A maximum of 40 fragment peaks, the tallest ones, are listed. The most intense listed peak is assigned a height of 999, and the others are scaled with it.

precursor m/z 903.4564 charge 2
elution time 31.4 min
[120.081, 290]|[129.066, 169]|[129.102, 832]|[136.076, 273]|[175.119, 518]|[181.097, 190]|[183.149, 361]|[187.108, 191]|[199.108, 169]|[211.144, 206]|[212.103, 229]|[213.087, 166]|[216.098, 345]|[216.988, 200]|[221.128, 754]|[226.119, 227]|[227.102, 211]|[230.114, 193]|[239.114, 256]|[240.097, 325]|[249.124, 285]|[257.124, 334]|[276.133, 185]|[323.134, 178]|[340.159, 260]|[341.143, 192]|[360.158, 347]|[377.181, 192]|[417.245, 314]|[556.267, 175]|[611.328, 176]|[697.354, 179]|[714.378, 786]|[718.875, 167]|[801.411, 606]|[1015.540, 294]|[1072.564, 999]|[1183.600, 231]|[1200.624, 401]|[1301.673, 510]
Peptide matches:
#1 TFQQTQGLTSPAEIER	99%
Modifications: none
Formula: C77H124N22O28
Precursor mass error: +1.5 ppm
Bonds covered: 10 of 15
Observed mass: 1804.898 Da
Fragment annotation:
- 120.081: immonium F
- 175.119: y(1)
- 212.103: int. QT-H2O
- 221.128: a(2)
- 230.114: int. QT
- 249.124: b(2)
- 257.124: int. QQ
- 276.133: int. FQ
- 360.158: b(3)-NH3
- 377.181: b(3)
- 417.245: y(3)
- 697.354: y(6)-NH3
- 714.378: y(6)
- 801.411: y(7)
- 1015.540: y(9)
- 1072.564: y(10)
- 1183.600: y(11)-NH3
- 1200.624: y(11)
- 1301.673: y(12)

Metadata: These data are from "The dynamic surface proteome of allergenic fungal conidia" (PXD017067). For digestion, trypsin was used. The instrument used was Q Exactive.